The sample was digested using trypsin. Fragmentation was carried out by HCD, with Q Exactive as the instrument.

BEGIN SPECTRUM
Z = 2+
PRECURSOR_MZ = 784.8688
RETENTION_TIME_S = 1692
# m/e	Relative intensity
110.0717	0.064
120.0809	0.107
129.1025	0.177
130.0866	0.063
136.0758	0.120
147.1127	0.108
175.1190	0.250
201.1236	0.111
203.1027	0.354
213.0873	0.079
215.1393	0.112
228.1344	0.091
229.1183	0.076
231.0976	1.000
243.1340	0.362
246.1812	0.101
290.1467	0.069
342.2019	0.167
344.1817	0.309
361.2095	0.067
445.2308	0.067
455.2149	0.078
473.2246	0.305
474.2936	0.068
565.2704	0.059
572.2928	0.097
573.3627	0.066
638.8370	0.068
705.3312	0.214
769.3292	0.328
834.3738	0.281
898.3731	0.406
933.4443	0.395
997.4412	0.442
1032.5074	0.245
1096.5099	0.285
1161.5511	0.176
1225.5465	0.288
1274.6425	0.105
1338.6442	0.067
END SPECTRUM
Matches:
1. TELEVVEGM(+15.99)QFDR (high)
Modifications: oxidation on M9
Chemical formula: C66H105N17O25S
Error: +2.7 ppm
Intensity explained: 87%
Backbone bonds with an ion: 9 of 12
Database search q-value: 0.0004
Order taken from the database: T1-E2, G8-M9, Q10-F11
Peak labels:
120.0809: imm. F
175.1190: y1
201.1236: int EV-CO
203.1027: a2
213.0873: b2-H2O
215.1393: int EL-CO
229.1183: int EV
231.0976: b2
243.1340: int EL
290.1467: y2
342.2019: int LEV
344.1817: b3
445.2308: a4
455.2149: b4-H2O
473.2246: b4
565.2704: y4
572.2928: b5
705.3312: y6-CH4SO
769.3292: y6
834.3738: y7-CH4SO
898.3731: y7
933.4443: y8-CH4SO
997.4412: y8
1032.5074: y9-CH4SO
1096.5099: y9
1161.5511: y10-CH4SO
1225.5465: y10
1274.6425: y11-CH4SO
1338.6442: y11